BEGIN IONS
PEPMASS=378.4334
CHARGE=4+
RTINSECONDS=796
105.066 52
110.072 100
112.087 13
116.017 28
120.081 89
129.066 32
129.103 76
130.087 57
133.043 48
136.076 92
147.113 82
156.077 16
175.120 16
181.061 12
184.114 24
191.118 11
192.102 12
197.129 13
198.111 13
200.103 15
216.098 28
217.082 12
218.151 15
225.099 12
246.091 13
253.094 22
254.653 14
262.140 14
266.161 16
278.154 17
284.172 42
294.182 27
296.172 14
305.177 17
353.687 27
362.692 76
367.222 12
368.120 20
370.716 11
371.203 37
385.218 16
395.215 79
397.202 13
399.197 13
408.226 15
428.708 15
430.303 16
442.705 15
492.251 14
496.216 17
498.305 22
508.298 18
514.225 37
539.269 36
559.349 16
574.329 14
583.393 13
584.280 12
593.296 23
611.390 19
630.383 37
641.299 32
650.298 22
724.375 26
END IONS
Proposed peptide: RTHLTDC(+57.02)LDDHK [99%]
Theoretical neutral mass: 1509.6994 Da
Mass error: +3.3 ppm
Intensity explained: 47%
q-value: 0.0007
Residues whose order the peaks leave open: R1-H3
Ion assignments: 147.11 y1 | 284.17 y2 | 399.20 y3 | 200.10 y3 2+ | 514.23 y4 | 395.22 b3 | 198.11 b3 2+ | 508.30 b4 | 254.65 b4 2+ | 305.18 b5 2+ | 724.38 b6 | 362.69 b6 2+ | 442.71 b7 2+ | 129.10 y1-H2O | 130.09 y1-NH3 | 266.16 y2-H2O | 496.22 y4-H2O | 296.17 b5-H2O 2+ | 353.69 b6-H2O 2+ | 367.22 a3 | 368.12 int. DDH | 110.07 imm H | 112.09 imm R-NH3 | 133.04 imm C(cam)

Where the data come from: Protein digestion was performed with trypsin. Fragment ions were generated by HCD.